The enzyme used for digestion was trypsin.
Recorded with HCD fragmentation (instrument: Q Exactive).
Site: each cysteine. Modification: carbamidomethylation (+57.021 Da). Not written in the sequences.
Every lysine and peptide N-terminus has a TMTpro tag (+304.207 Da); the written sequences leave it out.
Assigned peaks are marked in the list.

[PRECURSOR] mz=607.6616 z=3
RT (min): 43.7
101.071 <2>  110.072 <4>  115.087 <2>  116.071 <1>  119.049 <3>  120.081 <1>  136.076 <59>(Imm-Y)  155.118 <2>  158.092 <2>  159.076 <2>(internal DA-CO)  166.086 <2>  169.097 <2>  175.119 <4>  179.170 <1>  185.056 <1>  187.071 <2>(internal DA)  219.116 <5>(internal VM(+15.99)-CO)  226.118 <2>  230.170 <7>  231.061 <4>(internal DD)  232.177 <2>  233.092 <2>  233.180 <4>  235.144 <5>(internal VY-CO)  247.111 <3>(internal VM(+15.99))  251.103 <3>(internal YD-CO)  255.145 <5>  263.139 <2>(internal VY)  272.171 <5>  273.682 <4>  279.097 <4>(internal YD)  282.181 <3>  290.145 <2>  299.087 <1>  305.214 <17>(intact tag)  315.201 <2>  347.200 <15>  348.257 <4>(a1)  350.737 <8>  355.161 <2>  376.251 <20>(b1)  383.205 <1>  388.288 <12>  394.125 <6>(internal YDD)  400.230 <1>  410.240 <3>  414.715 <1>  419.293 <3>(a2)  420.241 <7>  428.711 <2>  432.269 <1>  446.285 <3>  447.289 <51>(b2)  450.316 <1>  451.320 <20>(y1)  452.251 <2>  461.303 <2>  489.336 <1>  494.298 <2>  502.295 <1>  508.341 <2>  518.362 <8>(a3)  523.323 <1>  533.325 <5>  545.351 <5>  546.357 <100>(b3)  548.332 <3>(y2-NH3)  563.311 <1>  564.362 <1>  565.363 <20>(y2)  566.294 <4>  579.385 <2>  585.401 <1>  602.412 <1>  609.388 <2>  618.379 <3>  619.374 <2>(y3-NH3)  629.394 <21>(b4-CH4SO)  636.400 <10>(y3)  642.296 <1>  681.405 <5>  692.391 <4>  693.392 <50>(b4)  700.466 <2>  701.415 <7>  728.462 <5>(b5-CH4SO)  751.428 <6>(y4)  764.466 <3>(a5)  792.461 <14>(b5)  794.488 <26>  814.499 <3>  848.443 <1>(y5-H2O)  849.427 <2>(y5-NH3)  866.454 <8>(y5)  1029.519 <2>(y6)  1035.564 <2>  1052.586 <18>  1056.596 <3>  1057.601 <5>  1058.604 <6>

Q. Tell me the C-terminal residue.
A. K, lysine.

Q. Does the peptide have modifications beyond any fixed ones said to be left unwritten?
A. Yes. Reportable: oxidation on M4.

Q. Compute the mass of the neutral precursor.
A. The neutral mass is 1819.963 Da, from (m/z − 1.00728) × 3.

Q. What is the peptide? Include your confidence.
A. AAVM(+15.99)VYDDANK (confident)
Further peaks fit a co-eluting peptide: DLPAIQPR [z=2] - y1 175.119, y2 272.171, y3 400.230, b2 533.325, y6 681.405, b4 701.415, y7 794.488, b5 814.499